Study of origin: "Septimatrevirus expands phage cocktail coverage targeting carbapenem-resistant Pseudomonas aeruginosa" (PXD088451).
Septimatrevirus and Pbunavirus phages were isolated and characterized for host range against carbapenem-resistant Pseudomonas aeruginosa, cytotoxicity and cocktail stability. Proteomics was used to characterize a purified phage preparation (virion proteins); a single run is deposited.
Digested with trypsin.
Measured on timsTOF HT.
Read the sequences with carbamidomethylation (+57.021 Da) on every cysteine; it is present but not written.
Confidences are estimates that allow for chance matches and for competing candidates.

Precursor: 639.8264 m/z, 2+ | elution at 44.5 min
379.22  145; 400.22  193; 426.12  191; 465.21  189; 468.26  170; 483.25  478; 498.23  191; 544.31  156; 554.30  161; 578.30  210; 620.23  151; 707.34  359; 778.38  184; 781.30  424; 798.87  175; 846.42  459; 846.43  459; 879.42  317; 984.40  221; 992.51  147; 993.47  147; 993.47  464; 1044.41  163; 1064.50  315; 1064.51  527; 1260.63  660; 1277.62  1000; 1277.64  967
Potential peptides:
1. AGSALTAEIGNM[Oxidation]K (0.99)
Elemental formula: C52H91N15O20S
Calculated monoisotopic mass: 1277.6286 Da
Mass error: +7.6 ppm
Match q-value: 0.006
Precursor neutral mass: 1277.638 Da
Residues the ladder does not order: A1-A4, G10-K13
Assignments:
400.22 → b5
465.21 → y4
483.25 → b6-H2O
554.30 → b7-H2O
578.30 → y5
707.34 → y6
778.38 → y7
879.42 → y8
992.51 → y9